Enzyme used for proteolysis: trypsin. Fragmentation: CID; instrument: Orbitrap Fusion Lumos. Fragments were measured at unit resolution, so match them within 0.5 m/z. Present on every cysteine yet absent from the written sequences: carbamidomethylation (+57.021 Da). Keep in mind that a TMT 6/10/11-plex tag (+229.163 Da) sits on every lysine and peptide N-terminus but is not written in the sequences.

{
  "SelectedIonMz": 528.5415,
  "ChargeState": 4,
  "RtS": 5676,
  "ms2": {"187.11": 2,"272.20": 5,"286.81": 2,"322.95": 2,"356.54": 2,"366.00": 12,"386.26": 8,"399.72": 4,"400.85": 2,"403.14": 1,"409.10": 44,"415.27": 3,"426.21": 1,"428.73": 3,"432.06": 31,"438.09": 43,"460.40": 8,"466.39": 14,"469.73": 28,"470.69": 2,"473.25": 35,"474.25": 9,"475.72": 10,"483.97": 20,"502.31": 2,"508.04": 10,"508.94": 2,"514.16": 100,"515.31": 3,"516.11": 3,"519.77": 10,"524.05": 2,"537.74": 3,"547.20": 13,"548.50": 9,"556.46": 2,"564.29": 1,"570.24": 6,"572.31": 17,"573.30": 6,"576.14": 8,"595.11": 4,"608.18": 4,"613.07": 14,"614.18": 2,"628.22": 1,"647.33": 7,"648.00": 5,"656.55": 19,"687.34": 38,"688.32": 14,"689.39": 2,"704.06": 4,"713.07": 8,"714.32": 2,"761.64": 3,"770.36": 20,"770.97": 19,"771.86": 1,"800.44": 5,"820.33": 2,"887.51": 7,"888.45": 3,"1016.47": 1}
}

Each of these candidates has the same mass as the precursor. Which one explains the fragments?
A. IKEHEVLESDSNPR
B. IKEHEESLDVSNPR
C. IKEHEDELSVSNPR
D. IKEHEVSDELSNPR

B
Matched b and y ions: 16 for A, 28 for B, 19 for C and 16 for D.

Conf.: high
Ions assigned: 272.20 y2+ | 386.26 y3+ | 415.27 b3++ | 438.09 b7+++ | 473.25 y4+ | 474.25 y4+ M+1 | 475.72 b8+++ | 483.97 b4++ | 514.16 b9+++ | 547.20 b10+++ | 548.50 b5++ | 572.31 y5+ | 576.14 b11+++ | 613.07 b6++ | 656.55 b7++ | 687.34 y6+ | 688.32 y6+ M+1 | 713.07 b8++ | 770.36 b9++ | 800.44 y7+ | 887.51 y8+ | 888.45 y8+ M+1 | 1016.47 y9+